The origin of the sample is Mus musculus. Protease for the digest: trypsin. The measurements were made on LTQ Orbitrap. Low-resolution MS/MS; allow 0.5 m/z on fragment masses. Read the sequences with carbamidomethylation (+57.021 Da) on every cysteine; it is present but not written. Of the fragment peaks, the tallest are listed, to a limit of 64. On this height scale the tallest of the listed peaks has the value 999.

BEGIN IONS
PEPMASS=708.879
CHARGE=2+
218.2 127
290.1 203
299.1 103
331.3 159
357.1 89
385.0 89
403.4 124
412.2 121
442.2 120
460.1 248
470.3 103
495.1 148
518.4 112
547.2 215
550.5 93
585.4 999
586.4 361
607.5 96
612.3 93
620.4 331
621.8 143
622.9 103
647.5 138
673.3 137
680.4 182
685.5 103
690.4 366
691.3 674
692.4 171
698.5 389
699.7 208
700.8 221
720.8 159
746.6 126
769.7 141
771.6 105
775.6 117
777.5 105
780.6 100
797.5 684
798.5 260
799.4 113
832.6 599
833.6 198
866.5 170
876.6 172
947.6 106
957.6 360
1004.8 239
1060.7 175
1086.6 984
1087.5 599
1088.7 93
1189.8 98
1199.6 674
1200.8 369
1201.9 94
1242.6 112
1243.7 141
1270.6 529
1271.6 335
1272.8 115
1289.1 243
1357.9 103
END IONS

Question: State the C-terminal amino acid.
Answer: That is lysine (K).

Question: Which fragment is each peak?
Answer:
218.2: y2 +AK
331.3: y3 +L
460.1: y4 +E
620.4: y5 +C
832.6: y7 +LV
947.6: y8 +D
1060.7: y9 +I
1189.8: y10 +E
357.1: b3 +RAE
470.3: b4 +I
585.4: b5 +D
698.5: b6 +L
797.5: b7 +V
957.6: b8 +C
1086.6: b9 +E
1199.6: b10 +L
1270.6: b11 +A
1243.7: y11-NH3
680.4: b6-H2O
780.6: b7-NH3
442.2: a4 or y4-H2O
586.4: b5+i
699.7: b6+i
798.5: b7+i
833.6: y7+i
1087.5: b9+i
1200.8: b10+i
1271.6: b11+i

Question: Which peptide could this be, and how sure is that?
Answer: RAEIDLVCELAK
Estimated confidence: very high, 99%

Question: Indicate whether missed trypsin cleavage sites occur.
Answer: n = 1; after R1.

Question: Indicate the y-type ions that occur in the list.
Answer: y2, y3, y4, y5, y7, y8, y9 and y10.

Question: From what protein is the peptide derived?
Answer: Monofunctional C1-tetrahydrofolate synthase, mitochondrial (Mthfd1l, Q3V3R1), residues 806 to 817.

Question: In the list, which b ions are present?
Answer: b3, b4, b5, b6, b7, b8, b9, b10 and b11.